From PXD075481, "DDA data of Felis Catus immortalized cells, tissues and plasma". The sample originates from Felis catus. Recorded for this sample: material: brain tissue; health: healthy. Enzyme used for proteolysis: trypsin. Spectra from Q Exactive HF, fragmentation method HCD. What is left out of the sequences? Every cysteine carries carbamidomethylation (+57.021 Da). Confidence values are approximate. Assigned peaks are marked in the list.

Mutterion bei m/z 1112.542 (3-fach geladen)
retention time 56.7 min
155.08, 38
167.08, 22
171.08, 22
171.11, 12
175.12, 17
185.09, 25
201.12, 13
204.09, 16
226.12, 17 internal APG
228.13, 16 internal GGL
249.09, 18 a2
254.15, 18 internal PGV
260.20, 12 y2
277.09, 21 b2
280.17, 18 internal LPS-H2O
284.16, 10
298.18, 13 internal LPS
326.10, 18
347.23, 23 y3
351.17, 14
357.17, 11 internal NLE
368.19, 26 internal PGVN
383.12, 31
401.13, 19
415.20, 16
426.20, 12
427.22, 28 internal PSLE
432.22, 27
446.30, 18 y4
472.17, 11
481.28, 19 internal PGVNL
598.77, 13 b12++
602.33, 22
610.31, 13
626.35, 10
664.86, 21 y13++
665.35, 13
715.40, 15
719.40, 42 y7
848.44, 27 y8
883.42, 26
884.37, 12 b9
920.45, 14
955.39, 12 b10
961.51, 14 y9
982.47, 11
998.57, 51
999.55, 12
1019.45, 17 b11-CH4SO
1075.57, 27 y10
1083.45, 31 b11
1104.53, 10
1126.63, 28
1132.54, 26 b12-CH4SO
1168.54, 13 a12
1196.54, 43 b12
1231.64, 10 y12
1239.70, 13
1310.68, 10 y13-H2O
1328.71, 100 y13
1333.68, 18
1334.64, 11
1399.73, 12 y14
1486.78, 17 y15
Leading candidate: M(+15.99)EGGGAEVHAQLPSLEGGLSAPGVNLEGTDVSLK - 0.90
Mods: oxidation on M1; Elemental formula: C141H231N39O52S; Theoretical neutral mass: 3334.6351 Da; Source protein: AHNAK nucleoprotein (AHNAK, A0ABI8ARF9); Species: Felis catus; Residues the ladder does not order: M1-E2, G3-H9, P13-L19, G23-V24, G28-D30, L33-K34